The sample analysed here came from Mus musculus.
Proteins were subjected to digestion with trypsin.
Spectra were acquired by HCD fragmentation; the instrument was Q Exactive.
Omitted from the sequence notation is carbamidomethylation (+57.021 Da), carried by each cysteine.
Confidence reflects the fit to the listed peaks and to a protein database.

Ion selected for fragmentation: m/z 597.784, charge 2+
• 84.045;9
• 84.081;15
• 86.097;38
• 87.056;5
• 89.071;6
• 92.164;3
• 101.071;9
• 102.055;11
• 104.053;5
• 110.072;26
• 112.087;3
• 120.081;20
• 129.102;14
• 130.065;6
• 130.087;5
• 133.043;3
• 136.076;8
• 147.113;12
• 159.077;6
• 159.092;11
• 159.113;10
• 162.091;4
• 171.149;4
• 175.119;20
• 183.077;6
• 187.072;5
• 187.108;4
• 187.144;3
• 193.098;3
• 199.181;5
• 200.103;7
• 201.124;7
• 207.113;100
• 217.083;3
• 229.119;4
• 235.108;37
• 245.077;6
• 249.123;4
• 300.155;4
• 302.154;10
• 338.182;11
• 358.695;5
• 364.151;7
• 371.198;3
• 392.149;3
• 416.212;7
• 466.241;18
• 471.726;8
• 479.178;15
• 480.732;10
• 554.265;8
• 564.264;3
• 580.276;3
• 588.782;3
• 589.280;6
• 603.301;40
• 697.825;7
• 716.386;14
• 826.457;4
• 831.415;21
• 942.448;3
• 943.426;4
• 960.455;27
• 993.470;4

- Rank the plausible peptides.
  1. SFEDIHQYR	99%

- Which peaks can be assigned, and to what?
  207.113: a2 | 603.301: y4 | 86.097: imm(L/I) | 235.108: b2 | 960.455: y7 | 110.072: imm(H) | 831.415: y6 | 120.081: imm(F) | 175.119: y1 | 466.241: y3 | 479.178: b4 | 716.386: y5 | 338.182: y2 | 102.055: imm(E) | 302.154: y4 2+ | 480.732: y7 2+ | 84.045: imm(E-H2O) | 101.071: imm(Q) | 136.076: imm(Y) | 471.726: y7-H2O 2+ | 554.265: y8 2+ | 201.124: int. DI-CO | 364.151: b3 | 416.212: y6 2+ | 245.077: int. ED | 358.695: y5 2+ | 229.119: int. DI | 943.426: y7-NH3 | 588.782: p-H2O 2+ | 217.083: int. ED-CO | 112.087: imm(R-NH3) | 942.448: y7-H2O

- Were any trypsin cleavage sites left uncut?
  None.

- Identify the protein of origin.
  GTPase HRas (Hras, Q61411), residues 89 to 97; number of other genes with the same peptide: 2.

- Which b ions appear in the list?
  b2, b3 and b4.

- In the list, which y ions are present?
  y1, y2, y3, y4, y5, y6, y7 and y8.